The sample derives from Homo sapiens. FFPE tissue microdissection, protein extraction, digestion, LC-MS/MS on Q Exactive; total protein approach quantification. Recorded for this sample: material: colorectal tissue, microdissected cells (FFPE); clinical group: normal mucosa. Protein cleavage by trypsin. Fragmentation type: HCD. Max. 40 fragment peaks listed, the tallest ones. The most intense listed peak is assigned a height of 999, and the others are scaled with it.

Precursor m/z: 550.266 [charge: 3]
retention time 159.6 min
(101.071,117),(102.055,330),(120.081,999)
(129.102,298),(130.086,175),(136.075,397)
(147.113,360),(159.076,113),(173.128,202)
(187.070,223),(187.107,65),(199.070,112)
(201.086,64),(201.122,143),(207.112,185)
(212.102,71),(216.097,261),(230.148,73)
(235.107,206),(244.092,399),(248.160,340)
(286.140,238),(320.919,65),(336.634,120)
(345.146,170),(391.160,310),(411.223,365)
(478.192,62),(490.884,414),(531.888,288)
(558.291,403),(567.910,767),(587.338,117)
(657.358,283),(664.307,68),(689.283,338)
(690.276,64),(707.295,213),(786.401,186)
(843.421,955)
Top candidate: NEFSQTVGEVFYTK
Confidence: confident
Matched intensity: 78%; From protein: Choline transporter-like protein 4 (SLC44A4, Q53GD3); Residues: 130-143
Fragment ions: 120.081 = immonium F | 843.421 = y7 | 558.291 = y4 | 244.092 = b2 | 136.075 = immonium Y | 411.223 = y3 | 147.113 = y1 | 248.160 = y2 | 689.283 = b6-H2O | 102.055 = immonium E | 391.160 = b3 | 129.102 = y1-H2O | 657.358 = y5 | 216.097 = a2 | 286.140 = int VGE | 187.070 = int GE | 707.295 = b6 | 235.107 = int FS | 173.128 = int TV-CO | 786.401 = y6 | 207.112 = int FS-CO | 130.086 = y1-NH3 | 201.122 = int TV | 101.071 = immonium Q | 159.076 = int GE-CO | 230.148 = y2-H2O | 690.276 = b6-NH3 | 478.192 = b4